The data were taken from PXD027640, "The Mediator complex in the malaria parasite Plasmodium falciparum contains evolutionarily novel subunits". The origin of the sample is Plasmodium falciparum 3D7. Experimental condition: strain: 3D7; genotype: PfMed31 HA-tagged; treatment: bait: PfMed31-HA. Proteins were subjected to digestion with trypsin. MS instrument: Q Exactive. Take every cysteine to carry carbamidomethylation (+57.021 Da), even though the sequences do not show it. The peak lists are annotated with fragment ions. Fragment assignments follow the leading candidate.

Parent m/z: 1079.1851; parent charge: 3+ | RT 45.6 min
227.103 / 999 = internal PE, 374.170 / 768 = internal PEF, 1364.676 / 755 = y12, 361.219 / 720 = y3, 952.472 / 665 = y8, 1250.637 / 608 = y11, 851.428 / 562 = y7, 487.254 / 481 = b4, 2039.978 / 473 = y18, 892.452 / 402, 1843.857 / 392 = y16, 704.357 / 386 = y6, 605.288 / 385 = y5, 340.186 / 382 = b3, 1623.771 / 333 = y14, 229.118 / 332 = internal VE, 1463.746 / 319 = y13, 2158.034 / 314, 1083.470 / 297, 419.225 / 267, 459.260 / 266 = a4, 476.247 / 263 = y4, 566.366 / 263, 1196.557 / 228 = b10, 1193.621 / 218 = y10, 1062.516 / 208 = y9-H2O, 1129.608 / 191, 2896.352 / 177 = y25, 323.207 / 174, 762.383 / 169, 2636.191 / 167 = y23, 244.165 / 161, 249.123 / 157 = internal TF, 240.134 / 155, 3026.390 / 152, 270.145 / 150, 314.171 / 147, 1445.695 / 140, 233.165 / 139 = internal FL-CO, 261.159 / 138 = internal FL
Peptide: IPEFLTDENHPVGYCVNGIQTFVEDSVR
Confidence: firm
Chemical formula: C143H215N37O47S
Calculated monoisotopic mass: 3234.5292 Da
Precursor error: +1.3 ppm
Matched intensity: 78%
Backbone bonds with an ion: 16 of 27
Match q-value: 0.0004
Organism: Plasmodium falciparum
Measured neutral mass: 3234.533 Da